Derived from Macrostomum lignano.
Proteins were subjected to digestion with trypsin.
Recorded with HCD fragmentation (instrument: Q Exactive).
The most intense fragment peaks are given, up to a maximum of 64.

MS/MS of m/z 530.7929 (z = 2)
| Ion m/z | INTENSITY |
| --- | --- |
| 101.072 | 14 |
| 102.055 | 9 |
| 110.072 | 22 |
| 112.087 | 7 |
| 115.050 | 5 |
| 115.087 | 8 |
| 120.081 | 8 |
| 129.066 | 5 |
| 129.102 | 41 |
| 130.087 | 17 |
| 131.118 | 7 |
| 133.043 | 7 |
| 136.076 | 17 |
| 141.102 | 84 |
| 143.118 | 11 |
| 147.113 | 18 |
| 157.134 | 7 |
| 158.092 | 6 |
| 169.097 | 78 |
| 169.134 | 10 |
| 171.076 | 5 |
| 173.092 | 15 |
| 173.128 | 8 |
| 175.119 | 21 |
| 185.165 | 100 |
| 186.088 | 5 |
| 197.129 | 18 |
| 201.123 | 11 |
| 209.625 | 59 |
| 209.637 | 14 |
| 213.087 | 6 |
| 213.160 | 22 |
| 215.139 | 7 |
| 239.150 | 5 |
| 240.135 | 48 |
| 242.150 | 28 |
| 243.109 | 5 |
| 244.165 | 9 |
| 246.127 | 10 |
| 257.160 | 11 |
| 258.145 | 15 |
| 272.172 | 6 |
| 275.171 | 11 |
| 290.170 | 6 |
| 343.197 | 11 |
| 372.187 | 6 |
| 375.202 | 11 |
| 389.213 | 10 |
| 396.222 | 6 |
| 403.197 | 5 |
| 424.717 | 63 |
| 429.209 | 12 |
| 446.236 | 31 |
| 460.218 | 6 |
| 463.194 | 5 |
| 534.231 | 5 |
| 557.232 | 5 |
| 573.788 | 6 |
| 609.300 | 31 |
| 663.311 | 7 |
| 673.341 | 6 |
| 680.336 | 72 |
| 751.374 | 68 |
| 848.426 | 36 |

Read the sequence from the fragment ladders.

With m/z 530.7929 and charge 2+, the precursor has a neutral mass of 1059.571 Da.

We read the y series from the C-terminus, starting from water plus a proton (19.018):
y1 147.113: +128.095 = K
y2 275.171: +128.058 = Q
y3 389.213: +114.042 = N
y4 446.236: +57.023 = G
y5 609.300: +163.064 = Y
y6 680.336: +71.036 = A
y7 751.374: +71.038 = A
y8 848.426: +97.052 = P
Interval from the last y ion to the full peptide (MH+): 212.15 = maybe L/I + V; order not shown

Putting the steps together: <gap 212.15>PAAYGNQK. This is not a full sequence.

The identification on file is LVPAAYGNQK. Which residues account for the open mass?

212.15 Da is LV, whose residues add up to 212.152.
Its calculated mass is 1059.571 Da, and the precursor gives 1059.571.

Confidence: very strong, 99%
Matched peaks:
101.072 Imm-Q
129.102 y_1-H2O+
130.087 y_1-NH3+
136.076 Imm-Y
141.102 internal PA-CO
147.113 y_1+
169.097 internal PA
169.134 internal VP-CO
185.165 a_2+
197.129 internal VP
213.160 b_2+
240.135 internal PAA
243.109 internal NQ
257.160 y_2-H2O+
258.145 y_2-NH3+
275.171 y_2+
372.187 y_3-NH3+
389.213 y_3+
403.197 internal PAAY
424.717 y_8++
429.209 y_4-NH3+
446.236 y_4+
460.218 internal PAAYG
463.194 internal YGNQ
609.300 y_5+
663.311 y_6-NH3+
680.336 y_6+
751.374 y_7+
848.426 y_8+